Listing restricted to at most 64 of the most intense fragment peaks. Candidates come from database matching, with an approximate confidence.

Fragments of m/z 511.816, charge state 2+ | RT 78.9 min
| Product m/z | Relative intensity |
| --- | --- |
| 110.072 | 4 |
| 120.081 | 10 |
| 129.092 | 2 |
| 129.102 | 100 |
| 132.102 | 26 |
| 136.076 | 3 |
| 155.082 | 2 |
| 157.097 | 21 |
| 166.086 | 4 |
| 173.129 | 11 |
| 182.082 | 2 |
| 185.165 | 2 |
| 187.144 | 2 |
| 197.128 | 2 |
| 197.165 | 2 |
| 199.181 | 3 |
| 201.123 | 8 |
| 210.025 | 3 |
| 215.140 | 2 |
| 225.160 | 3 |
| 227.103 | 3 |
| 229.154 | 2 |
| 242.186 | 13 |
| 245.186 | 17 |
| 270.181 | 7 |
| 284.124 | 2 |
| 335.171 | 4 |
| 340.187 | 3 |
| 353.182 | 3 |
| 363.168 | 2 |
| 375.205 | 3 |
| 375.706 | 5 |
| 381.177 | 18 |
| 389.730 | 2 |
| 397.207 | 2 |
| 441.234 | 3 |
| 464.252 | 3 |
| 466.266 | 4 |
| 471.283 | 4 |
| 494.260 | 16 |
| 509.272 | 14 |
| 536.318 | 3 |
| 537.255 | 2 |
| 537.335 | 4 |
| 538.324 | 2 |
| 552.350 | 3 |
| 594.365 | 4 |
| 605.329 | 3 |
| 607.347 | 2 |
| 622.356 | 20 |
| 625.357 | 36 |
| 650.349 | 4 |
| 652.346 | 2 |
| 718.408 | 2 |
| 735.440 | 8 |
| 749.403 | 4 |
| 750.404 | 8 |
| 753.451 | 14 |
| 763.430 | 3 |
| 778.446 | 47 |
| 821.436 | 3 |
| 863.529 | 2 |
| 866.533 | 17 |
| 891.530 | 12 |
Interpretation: GVLKPGPELL
Confidence: 99%
Chemical formula: C48H83N11O13 | Theoretical neutral mass: 1021.6172 Da | Matched intensity: 69% | Backbone bonds with an ion: 6 of 9 | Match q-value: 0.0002 | Protein: NAD(P) transhydrogenase, mitochondrial (NNT, Q13423) | Species: Homo sapiens
Peak annotations: a2 (129.102), y1 (132.102), int(PG) (155.082), b2 (157.097), int(PE) (227.103), a3 (242.186), y2 (245.186), b3 (270.181), int(GPE) (284.124), int(PEL) (340.187), int(PGPE) (381.177), b8²⁺ (389.730), int(GPEL) (397.207), y4 (471.283), int(PGPEL) (494.260), b6 (552.350), y6-H2O (607.347), y6 (625.357), y7-H2O (735.440), y7 (753.451), b8 (778.446), a9 (863.529), y8 (866.533), b9 (891.530)

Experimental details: Sample organism: Homo sapiens. The enzyme used for digestion was chymotrypsin. The spectra come from Q Exactive Plus, and fragmentation was by HCD.